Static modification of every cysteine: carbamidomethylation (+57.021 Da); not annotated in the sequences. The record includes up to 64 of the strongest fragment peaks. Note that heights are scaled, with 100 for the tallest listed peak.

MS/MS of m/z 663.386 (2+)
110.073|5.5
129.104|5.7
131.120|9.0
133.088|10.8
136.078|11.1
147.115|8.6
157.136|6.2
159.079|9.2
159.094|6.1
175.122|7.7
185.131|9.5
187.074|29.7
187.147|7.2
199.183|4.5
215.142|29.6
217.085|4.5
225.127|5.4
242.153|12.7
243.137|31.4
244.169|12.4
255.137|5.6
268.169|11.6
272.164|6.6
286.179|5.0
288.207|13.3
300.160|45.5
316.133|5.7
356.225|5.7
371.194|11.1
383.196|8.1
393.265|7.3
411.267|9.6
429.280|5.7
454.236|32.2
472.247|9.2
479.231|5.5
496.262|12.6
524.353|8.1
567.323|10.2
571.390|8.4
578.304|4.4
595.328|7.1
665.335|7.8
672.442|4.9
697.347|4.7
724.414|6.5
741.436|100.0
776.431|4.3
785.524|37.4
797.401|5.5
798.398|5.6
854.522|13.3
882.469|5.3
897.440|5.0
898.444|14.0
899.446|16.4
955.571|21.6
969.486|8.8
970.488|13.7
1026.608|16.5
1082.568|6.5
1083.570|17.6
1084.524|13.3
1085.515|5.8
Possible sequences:
- DALATIPNGNIVK	firm
Formula: C58H100N16O19
Theoretical neutral mass: 1324.7351 Da
Explained intensity: 45%
Bond coverage: 6 of 12
Neutral mass: 1324.757 Da
Assigned peaks: y1 = 147.115; y7 = 741.436; y8 = 854.522; y9 = 955.571; y10 = 1026.608; b2 = 187.074; b3 = 300.160; b4 = 371.194; b5 = 472.247; y1-H2O = 129.104; y7-NH3 = 724.414; b5-H2O = 454.236; b6-H2O = 567.323; a2 = 159.079; a3 = 272.164; internal LAT-H2O = 268.169; internal LAT = 286.179; internal PNGNI = 496.262; internal PNGNIV = 595.328

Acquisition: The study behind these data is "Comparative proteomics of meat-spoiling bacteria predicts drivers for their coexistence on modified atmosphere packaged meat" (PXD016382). The sample: material: bacterial cells; medium: meat simulation medium; time: exponential growth phase. Proteins were subjected to digestion with trypsin. Fragment spectra were generated by HCD and measured on Q Exactive HF-X.